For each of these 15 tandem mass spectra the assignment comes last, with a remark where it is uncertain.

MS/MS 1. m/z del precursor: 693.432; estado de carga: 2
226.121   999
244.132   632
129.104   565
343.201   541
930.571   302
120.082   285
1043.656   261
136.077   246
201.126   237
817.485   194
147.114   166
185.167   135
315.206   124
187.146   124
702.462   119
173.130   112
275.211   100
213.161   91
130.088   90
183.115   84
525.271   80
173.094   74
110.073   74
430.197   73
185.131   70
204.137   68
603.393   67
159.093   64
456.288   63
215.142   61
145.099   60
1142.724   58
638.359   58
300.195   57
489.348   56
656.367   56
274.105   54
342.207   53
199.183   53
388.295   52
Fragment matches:
m/z 129.10: y1-H2O
m/z 130.09: y1-NH3
m/z 147.11: y1
m/z 215.14: a2
m/z 275.21: y2
m/z 342.21: b3
m/z 388.30: y3
m/z 430.20: int DVNT
m/z 489.35: y4
m/z 603.39: y5
m/z 702.46: y6
m/z 817.49: y7
m/z 930.57: y8
m/z 1043.66: y9
m/z 1142.72: y10
Sequences that fit: {"(ac)-SLVILDVNTLKK at M+1": 0.99}

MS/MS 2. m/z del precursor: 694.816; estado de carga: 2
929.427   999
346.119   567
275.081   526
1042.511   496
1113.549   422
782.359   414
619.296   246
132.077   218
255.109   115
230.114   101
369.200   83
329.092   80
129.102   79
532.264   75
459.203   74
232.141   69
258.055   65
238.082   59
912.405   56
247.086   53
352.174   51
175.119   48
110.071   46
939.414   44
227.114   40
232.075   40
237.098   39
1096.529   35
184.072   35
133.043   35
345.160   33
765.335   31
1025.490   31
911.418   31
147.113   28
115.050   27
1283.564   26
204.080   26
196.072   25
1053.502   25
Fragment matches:
m/z 110.07: imm H
m/z 133.04: imm C(cam)
m/z 175.12: y1
m/z 204.08: int C(cam)A-CO
m/z 232.08: int C(cam)A
m/z 232.14: y2
m/z 247.09: a2
m/z 258.06: b2-NH3
m/z 275.08: b2
m/z 329.09: b3-NH3
m/z 345.16: int C(cam)AI
m/z 346.12: b3
m/z 352.17: y3-NH3
m/z 369.20: y3
m/z 459.20: b4
m/z 532.26: y4
m/z 619.30: y5
m/z 765.34: y6-NH3
m/z 782.36: y6
m/z 911.42: y7-H2O
m/z 912.41: y7-NH3
m/z 929.43: y7
m/z 1025.49: y8-NH3
m/z 1042.51: y8
m/z 1096.53: y9-NH3
m/z 1113.55: y9
Sequences that fit: {"NC(cam)AIFYSYHGR at M+1": 0.99}

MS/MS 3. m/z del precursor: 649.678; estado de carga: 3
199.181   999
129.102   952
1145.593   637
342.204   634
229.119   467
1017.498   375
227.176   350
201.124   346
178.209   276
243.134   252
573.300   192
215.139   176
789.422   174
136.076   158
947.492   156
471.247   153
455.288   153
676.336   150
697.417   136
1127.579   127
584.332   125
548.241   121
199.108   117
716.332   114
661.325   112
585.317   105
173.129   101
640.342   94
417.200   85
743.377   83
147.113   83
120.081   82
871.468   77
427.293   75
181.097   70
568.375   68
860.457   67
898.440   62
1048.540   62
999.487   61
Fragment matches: no assignments
Sequences that fit: unidentified

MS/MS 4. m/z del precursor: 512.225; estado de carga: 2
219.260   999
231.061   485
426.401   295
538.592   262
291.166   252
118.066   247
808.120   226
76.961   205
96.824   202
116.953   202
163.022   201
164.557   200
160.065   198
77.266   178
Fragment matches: no assignments
Sequences that fit: no reliable match

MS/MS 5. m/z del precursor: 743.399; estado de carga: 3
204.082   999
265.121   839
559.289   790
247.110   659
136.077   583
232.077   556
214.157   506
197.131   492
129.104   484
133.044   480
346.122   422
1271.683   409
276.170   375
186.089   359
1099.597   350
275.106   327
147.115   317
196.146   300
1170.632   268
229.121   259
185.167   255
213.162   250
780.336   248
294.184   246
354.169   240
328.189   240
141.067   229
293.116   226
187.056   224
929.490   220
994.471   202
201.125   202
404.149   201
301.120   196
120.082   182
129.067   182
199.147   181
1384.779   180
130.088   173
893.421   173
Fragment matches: no assignments
Sequences that fit: unidentified

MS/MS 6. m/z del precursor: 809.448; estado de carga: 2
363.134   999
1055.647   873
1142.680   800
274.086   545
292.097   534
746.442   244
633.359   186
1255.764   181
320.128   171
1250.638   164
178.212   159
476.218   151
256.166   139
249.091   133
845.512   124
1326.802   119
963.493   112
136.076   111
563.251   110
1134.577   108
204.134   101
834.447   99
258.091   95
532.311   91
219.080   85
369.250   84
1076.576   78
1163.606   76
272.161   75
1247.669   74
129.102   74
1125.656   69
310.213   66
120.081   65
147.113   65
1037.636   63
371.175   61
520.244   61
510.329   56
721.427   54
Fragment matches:
m/z 129.10: y1-H2O
m/z 147.11: y1
m/z 204.13: y2
m/z 272.16: int ALS
m/z 310.21: int PLV
m/z 532.31: y5
m/z 633.36: y6
m/z 746.44: y7
m/z 845.51: y8
m/z 1037.64: y10-H2O
m/z 1055.65: y10
m/z 1125.66: y11-NH3
m/z 1142.68: y11
m/z 1255.76: y12
m/z 1326.80: y13
Sequences that fit: {"(ac)-TM(ox)ALSPLVLTNTLGK at M+1": 0.90}

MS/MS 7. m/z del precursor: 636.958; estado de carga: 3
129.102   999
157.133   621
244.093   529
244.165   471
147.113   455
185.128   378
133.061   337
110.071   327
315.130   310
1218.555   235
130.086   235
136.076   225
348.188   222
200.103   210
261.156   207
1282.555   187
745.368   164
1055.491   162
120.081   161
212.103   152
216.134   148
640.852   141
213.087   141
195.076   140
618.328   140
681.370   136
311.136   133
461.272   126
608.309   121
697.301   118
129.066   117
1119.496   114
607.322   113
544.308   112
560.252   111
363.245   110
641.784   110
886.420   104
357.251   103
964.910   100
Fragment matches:
m/z 110.07: imm H
m/z 129.10: y1-H2O
m/z 130.09: y1-NH3
m/z 136.08: imm Y
m/z 147.11: y1
m/z 157.13: a2
m/z 185.13: b2
m/z 200.10: int QA
m/z 244.09: int DQ
m/z 261.16: y2
m/z 315.13: int ADQ
m/z 348.19: y3
m/z 461.27: y4
m/z 544.31: y5-CH4SO
m/z 560.25: y9 2+
m/z 608.31: y5
m/z 641.78: y10 2+
m/z 681.37: y6-CH4SO
m/z 697.30: y11-NH3 2+
m/z 745.37: y6
m/z 1055.49: y9-CH4SO
m/z 1119.50: y9
m/z 1218.56: y10-CH4SO
m/z 1282.56: y10
Sequences that fit: {"IADQAQYN(deam)QMHM(ox)LSNK": 0.75, "IADQAQYNQ(deam)MHM(ox)LSNK": 0.20}
Too few site-determining ions to place the modification firmly.

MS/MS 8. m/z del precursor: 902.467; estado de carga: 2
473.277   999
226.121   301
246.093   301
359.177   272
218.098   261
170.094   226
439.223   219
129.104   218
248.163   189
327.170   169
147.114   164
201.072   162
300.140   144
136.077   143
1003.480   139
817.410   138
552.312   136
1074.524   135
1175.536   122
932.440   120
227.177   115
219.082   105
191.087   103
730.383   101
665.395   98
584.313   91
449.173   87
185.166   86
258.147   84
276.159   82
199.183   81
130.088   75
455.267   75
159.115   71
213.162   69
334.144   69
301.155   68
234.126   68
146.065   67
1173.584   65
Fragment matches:
m/z 129.10: y1-H2O
m/z 130.09: y1-NH3
m/z 136.08: imm Y
m/z 147.11: y1
m/z 258.15: b2
m/z 276.16: y2
m/z 439.22: y3
m/z 552.31: y4
m/z 665.40: y5
Sequences that fit: {"(ac)-KSNFDDYLILIYEK at M+1": 0.55, "(ac)-KSN(deam)FDDYLILIYEK": 0.35}
Deamidation and a 13C precursor both add about 1 Da.

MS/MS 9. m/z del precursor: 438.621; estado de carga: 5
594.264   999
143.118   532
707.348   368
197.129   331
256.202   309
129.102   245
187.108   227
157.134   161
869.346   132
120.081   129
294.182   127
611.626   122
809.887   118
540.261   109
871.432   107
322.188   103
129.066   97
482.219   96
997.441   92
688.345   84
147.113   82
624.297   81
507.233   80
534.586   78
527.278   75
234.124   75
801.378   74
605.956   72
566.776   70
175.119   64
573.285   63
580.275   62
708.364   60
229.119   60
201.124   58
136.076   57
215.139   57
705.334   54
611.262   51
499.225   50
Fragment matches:
m/z 120.08: imm F
m/z 175.12: y1
m/z 215.14: a2
m/z 322.19: y2
m/z 482.22: y3
m/z 499.23: y7 2+
m/z 540.26: y12 3+
m/z 573.29: y13 3+
m/z 611.26: y4
m/z 611.63: y14 3+
m/z 624.30: y9 2+
m/z 688.35: y10 2+
m/z 801.38: y12-NH3 2+
m/z 809.89: y12 2+
m/z 869.35: y6
m/z 997.44: y7
Sequences that fit: {"EILDVNEKHIKEEEC(cam)FR at M+1": 0.99}

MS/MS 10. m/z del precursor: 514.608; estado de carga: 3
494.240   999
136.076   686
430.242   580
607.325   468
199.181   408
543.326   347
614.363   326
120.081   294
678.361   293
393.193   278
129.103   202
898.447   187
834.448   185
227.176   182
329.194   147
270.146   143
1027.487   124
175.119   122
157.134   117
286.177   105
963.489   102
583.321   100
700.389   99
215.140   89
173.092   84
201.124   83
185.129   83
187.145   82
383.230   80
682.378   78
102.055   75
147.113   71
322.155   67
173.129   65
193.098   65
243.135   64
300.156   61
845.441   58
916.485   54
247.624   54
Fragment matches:
m/z 102.06: imm E
m/z 136.08: imm Y
m/z 157.13: int AI-CO
m/z 173.09: int TA
m/z 173.13: int LS-CO
m/z 175.12: y1
m/z 185.13: int AI
m/z 187.15: int IT-CO
m/z 199.18: a2
m/z 201.12: int LS
m/z 215.14: int IT
m/z 227.18: b2
m/z 243.14: int IE
m/z 247.62: y4 2+
m/z 286.18: int AIT
m/z 300.16: int IEG
m/z 322.16: y2
m/z 329.19: y3-CH4SO
m/z 383.23: b4-H2O
m/z 393.19: y3
m/z 430.24: y4-CH4SO
m/z 494.24: y4
m/z 543.33: y5-CH4SO
m/z 607.33: y5
m/z 614.36: y6-CH4SO
m/z 678.36: y6
m/z 682.38: b7-H2O
m/z 700.39: b7
m/z 834.45: y8-CH4SO
m/z 845.44: b8-H2O
m/z 898.45: y8
m/z 916.49: b9-H2O
m/z 963.49: y9-CH4SO
m/z 1027.49: y9
Sequences that fit: {"LLSSIEGYAITAM(ox)R at M+1": 0.99}

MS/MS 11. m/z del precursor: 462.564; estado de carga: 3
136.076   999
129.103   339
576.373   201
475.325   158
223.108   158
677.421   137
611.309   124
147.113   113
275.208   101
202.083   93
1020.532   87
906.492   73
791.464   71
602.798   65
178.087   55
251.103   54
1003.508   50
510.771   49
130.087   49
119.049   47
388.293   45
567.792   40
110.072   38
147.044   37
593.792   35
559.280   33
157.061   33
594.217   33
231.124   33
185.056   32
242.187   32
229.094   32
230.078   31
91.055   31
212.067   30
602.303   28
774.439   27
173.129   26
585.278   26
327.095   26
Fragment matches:
m/z 129.10: y1-H2O
m/z 130.09: y1-NH3
m/z 136.08: imm Y
m/z 147.11: y1
m/z 202.08: int SN
m/z 223.11: a2
m/z 229.09: int NN
m/z 230.08: int NN(deam)
m/z 242.19: int LK
m/z 251.10: b2
m/z 275.21: y2
m/z 388.29: y3
m/z 475.33: y4
m/z 510.77: y9 2+
m/z 559.28: y10-NH3 2+
m/z 567.79: y10 2+
m/z 576.37: y5
m/z 594.22: b5
m/z 602.30: y11-H2O 2+
m/z 602.80: y11-NH3 2+
m/z 611.31: y11 2+
m/z 677.42: y6
m/z 774.44: y7-NH3
m/z 791.46: y7
m/z 906.49: y8
m/z 1003.51: y9-NH3
m/z 1020.53: y9
Sequences that fit: {"YSNNN(deam)NTTSLKK at M+1": 0.90, "YSNNNN(deam)TTSLKK at M+1": 0.05}
Too few site-determining ions to place the modification firmly.

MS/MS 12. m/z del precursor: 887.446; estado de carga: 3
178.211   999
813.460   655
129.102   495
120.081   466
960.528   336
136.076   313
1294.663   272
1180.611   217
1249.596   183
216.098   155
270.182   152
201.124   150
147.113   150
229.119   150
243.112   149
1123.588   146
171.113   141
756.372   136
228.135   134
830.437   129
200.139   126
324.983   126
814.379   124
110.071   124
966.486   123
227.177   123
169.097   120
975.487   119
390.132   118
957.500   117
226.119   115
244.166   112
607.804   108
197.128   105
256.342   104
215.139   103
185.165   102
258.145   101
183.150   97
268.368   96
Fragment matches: no assignments
Sequences that fit: not identified

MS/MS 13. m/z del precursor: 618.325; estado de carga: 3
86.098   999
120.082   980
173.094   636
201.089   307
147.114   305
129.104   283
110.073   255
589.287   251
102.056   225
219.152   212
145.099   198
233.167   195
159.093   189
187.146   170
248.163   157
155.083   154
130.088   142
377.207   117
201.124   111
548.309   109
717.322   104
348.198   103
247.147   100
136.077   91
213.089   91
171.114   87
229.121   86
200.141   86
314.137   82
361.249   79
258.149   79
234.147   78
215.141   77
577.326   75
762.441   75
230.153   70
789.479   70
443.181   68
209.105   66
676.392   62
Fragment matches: no assignments
Sequences that fit: unidentified

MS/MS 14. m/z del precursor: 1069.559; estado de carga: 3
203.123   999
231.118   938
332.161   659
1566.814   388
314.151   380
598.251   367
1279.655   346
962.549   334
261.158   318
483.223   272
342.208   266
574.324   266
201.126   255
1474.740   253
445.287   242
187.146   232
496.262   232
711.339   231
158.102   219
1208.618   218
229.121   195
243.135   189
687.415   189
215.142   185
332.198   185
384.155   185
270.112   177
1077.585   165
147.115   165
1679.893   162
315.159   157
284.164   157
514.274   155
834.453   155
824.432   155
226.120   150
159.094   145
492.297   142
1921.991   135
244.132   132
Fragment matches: no assignments
Sequences that fit: unknown

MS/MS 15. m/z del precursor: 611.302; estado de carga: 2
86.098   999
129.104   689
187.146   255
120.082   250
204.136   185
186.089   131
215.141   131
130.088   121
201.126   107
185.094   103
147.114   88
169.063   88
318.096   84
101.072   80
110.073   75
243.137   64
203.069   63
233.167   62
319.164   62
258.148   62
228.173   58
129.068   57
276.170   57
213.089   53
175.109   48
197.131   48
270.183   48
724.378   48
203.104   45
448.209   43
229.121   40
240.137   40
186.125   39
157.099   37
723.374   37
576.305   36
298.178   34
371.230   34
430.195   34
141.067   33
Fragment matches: no assignments
Sequences that fit: not identified

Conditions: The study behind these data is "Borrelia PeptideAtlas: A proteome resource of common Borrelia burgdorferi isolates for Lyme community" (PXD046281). Sample source (organism): Borreliella burgdorferi. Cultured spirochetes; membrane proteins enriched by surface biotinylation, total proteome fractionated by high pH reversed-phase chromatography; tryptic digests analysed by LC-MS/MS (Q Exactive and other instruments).